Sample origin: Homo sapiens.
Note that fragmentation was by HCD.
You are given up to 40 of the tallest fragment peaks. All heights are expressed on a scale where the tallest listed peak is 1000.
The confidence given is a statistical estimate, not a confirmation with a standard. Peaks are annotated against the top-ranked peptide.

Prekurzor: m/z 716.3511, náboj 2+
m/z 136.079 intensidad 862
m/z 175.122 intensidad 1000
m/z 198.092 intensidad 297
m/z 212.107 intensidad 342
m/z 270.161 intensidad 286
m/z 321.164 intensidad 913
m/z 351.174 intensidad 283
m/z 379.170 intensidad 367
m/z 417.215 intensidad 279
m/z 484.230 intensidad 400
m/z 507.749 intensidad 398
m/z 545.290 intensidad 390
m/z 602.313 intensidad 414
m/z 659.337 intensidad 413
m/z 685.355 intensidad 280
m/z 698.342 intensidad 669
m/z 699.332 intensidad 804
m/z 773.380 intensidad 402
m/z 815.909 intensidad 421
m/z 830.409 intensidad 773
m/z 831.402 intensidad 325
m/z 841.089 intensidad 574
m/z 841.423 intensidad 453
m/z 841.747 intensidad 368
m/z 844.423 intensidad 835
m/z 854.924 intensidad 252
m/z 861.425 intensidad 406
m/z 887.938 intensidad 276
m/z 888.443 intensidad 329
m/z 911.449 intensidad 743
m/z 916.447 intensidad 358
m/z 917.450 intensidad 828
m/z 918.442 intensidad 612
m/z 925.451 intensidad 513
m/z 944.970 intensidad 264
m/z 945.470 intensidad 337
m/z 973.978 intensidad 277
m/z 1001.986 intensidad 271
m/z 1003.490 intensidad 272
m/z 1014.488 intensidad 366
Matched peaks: y1 (175.122) | y12++ (507.749) | y5 (545.290) | b6 (602.313) | b7 (659.337) | b8-H2O (698.342) | b8-NH3 (699.332) | b9 (773.380) | b10 (830.409) | y12 (1014.488)
Peptide call: RGGFPSGGGGGGGQQR
P(correct): 90%
Calculated mass: 1430.6763 Da; Precursor mass error: +7.9 ppm; Intensity explained: 30%; Backbone bonds with an ion: 7 of 15; From protein: RNA-binding protein FUS (FUS, P35637); Position in protein: 407-422; Protein's organism: Homo sapiens; Precursor neutral mass: 1430.688 Da